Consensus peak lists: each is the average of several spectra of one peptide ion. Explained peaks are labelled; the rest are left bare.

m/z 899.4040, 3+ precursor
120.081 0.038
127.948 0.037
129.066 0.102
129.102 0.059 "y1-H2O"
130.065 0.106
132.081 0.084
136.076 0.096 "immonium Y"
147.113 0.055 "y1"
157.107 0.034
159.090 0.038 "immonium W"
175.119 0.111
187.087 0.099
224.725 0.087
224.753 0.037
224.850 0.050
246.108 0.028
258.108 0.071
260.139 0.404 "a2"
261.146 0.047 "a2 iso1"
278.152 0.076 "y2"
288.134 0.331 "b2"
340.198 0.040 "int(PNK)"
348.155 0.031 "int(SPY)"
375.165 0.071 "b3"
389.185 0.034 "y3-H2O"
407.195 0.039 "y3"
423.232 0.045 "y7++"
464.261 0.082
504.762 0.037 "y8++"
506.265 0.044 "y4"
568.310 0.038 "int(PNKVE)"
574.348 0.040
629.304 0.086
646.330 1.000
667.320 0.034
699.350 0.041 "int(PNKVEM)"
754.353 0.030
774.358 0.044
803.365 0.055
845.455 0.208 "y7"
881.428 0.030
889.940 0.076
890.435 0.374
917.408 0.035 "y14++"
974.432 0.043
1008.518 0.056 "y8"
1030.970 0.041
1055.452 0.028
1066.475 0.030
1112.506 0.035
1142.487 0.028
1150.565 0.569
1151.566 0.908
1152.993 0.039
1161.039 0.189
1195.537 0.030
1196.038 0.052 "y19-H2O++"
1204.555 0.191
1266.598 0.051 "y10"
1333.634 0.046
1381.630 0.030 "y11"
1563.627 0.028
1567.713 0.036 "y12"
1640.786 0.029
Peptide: TWSPYLN[Deamidated]HEWDEEYPNKVEMK
Probability correct: 99%
PTMs: deamidation on N7; Elemental formula: C123H170N28O39S; Monoisotopic mass: 2695.1901 Da; Intensity explained: 29%; Bond coverage: 12 of 20; Source protein: 2-oxoglutarate dehydrogenase E1 component (sucA, P0AFG3); Location: 532-552; Protein's organism: Escherichia coli; Stretches of unproven order: T1-W2, P4-N7, H8-E9, P15-K17

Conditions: Taxon: Escherichia coli. Precursors were fragmented using HCD.